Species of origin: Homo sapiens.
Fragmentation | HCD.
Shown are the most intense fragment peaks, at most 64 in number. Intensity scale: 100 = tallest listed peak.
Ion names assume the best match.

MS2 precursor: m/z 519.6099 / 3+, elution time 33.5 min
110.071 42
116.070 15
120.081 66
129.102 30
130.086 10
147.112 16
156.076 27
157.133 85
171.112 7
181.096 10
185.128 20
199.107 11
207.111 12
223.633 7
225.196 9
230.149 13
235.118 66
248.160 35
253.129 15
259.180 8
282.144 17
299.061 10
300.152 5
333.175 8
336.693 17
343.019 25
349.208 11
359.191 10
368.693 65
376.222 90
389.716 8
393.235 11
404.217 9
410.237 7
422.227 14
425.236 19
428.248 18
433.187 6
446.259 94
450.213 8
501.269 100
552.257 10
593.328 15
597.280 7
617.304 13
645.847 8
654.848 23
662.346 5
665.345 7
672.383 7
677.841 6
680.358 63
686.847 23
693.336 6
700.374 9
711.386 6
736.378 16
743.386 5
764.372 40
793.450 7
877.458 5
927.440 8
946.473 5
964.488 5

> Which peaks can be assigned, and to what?
147.112 (y1 +K), 248.160 (y2 +T), 349.208 (y3 +T), 446.259 (y4 +P), 223.633 (y4 2+), 593.328 (y5 +F), 680.358 (y6 +S), 793.450 (y7 +L), 686.847 (y11 2+), 743.386 (y12 2+ +L), 185.128 (b2 +AL), 617.304 (b5 +ERM(ox)), 764.372 (b6 +F), 877.458 (b7 +L), 964.488 (b8 +S), 129.102 (y1-H2O), 130.086 (y1-NH3), 230.149 (y2-H2O), 116.070 (y2-NH3 2+), 428.248 (y4-H2O), 662.346 (y6-H2O), 654.848 (y11-CH4SO 2+), 677.841 (y11-H2O 2+), 711.386 (y12-CH4SO 2+), 300.152 (b5-H2O 2+), 700.374 (b6-CH4SO), 946.473 (b8-H2O), 157.133 (a2), 736.378 (a6), 171.112 (PT-CO internal), 181.096 (PT-H2O internal), 199.107 (PT internal), 433.187 (ERM(ox) internal), 120.081 (immonium F)

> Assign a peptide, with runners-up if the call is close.
ALERM(ox)FLSFPTTK, very high, 99%

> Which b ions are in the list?
b2, b5, b6, b7 and b8.

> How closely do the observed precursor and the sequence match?
The theoretical value, m/z 519.6096, yields a relative error of +0.7 ppm.

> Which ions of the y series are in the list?
y1, y2, y3, y4, y5, y6, y7, y11 and y12.